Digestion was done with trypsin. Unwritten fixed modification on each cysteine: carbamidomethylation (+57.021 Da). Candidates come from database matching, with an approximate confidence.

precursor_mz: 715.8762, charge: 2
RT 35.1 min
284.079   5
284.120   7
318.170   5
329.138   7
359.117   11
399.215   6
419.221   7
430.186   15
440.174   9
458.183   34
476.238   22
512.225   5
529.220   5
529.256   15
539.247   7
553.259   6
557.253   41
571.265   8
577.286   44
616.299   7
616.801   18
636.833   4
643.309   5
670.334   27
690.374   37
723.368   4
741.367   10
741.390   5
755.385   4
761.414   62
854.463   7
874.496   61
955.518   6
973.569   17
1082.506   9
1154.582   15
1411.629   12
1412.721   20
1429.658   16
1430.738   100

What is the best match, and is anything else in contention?
VGDGEVLAITGTNGK, confident, 99%

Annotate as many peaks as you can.
1430.738 [prec], 761.414 [y8], 874.496 [y9], 577.286 [y6], 557.253 [b6], 690.374 [y7], 458.183 [b5], 670.334 [b7], 476.238 [y5], 973.569 [y10], 529.256 [a6], 359.117 [int GDGE], 741.367 [b8], 440.174 [b5-H2O], 419.221 [y4], 329.138 [b4], 539.247 [b6-H2O], 854.463 [b9], 955.518 [b10], 318.170 [y3], 723.368 [b8-H2O]

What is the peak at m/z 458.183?
Assignment for m/z 458.183: b5, i.e. the first 5 residues (VGDGE), charge 1+.

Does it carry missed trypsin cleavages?
No.

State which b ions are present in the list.
b4, b5, b6, b7, b8, b9 and b10.